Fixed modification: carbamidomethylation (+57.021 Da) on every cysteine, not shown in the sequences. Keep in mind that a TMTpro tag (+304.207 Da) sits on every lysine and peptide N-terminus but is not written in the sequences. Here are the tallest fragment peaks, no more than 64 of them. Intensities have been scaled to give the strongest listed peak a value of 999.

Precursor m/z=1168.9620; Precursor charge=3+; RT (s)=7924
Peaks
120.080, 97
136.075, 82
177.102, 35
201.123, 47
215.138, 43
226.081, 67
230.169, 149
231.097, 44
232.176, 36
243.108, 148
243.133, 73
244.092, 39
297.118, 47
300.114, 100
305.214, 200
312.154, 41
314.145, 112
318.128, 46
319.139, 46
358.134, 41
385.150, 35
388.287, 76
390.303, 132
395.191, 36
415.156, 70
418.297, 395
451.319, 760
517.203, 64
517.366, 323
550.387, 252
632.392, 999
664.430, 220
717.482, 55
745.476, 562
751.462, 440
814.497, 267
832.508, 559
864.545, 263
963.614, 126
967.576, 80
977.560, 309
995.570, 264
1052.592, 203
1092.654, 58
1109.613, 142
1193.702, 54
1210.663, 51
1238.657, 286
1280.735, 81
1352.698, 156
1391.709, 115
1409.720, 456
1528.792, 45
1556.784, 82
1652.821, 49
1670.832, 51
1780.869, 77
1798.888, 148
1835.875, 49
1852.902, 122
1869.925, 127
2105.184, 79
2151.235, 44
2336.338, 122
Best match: LVDISYGGENGFNQAIELSTEVLSNVK
Confidence in the match: secure, 99%
Modifications: only the fixed ones
Elemental formula: C143[13C]14H252N34[15N]4O51
Calculated monoisotopic mass: 3503.8645 Da
Error: -0.1 ppm
Explained intensity: 91%
Bond coverage: 24 of 26
Protein: Eukaryotic peptide chain release factor subunit 1 (Etf1, Q8BWY3)
Location: 253-279
Species: Mus musculus
Precursor neutral mass: 3503.864 Da
Residues whose order the peaks leave open: I16-L18
Ion assignments: imm. F at 120.080; imm. Y at 136.075; internal-IS at 201.123; internal-IE-28 at 215.138; internal-EN-18 at 226.081; internal-TE at 231.097; internal-NQ at 243.108; internal-IE at 243.133; internal-EN at 244.092; cleaved tag at 305.214; internal-NQA at 314.145; internal-STE at 318.128; internal-NGF at 319.139; internal-GGEN at 358.134; a1 at 390.303; b1 at 418.297; y1 at 451.319; b2 at 517.366; y2 at 550.387; b3 at 632.392; y3 at 664.430; a4 at 717.482; b4 at 745.476; y4 at 751.462; b5-18 at 814.497; b5 at 832.508; y5 at 864.545; y6 at 963.614; a6 at 967.576; b6-18 at 977.560; b6 at 995.570; b7 at 1052.592; y7 at 1092.654; b8 at 1109.613; y8 at 1193.702; a9 at 1210.663; b9 at 1238.657; y9 at 1280.735; b10 at 1352.698; b11-18 at 1391.709; b11 at 1409.720; a12 at 1528.792; b12 at 1556.784; b13-18 at 1652.821; b13 at 1670.832; b14-18 at 1780.869; b14 at 1798.888; b15-17 at 1852.902; b15 at 1869.925

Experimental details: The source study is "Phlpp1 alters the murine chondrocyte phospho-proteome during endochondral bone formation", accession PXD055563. Sample organism: Mus musculus. Experimental condition: material: chondrocytes; extract: total protein (unenriched); fraction: 09. Proteins were subjected to digestion with trypsin. The measurements were made on Orbitrap Fusion Lumos.